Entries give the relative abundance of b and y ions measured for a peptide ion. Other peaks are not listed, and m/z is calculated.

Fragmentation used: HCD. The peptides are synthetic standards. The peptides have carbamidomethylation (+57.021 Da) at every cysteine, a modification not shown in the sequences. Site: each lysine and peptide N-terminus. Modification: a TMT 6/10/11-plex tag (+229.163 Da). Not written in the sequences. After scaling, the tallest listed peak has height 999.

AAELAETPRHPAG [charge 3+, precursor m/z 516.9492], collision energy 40
147.076(30) [y2]
244.129(519) [y3]
301.207(120) [b1]
317.675(70) [y6 2+]
368.198(20) [y7 2+]
372.244(240) [b2]
381.188(70) [y4]
501.287(999) [b3]
537.289(40) [y5]
584.830(939) [b9 2+]
614.371(589) [b4]
634.342(649) [y6]
653.359(300) [b10 2+]
685.408(300) [b5]
735.390(110) [y7]
814.451(170) [b6]
864.432(100) [y8]
915.498(140) [b7]
935.469(60) [y9]
1048.553(10) [y10]
1168.652(10) [b9]

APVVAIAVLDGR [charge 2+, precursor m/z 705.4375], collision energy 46
175.119(160) [y1]
232.140(999) [y2]
301.207(400) [b1]
347.167(50) [y3]
398.260(80) [b2]
460.251(30) [y4]
497.328(160) [b3]
559.320(30) [y5]
596.397(240) [b4]
630.357(70) [y6]
667.434(340) [b5]
743.441(40) [y7]
780.518(80) [b6]
814.478(70) [y8]
851.555(60) [b7]
913.547(60) [y9]
950.624(10) [b8]
1012.615(20) [y10]
1109.668(120) [y11]

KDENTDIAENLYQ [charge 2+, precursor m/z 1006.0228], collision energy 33
147.076(90) [y1]
310.140(150) [y2]
581.311(460) [b6 2+]
587.428(20) [b1]
637.853(200) [b7 2+]
673.372(250) [b8 2+]
702.455(60) [b2]
737.893(480) [b9 2+]
794.915(999) [b10 2+]
831.498(20) [b3]
851.457(370) [b11 2+]
932.988(60) [b12 2+]
945.541(20) [b4]
1161.615(100) [b6]
1274.699(40) [b7]
1345.736(30) [b8]
1474.779(20) [b9]
1588.822(10) [b10]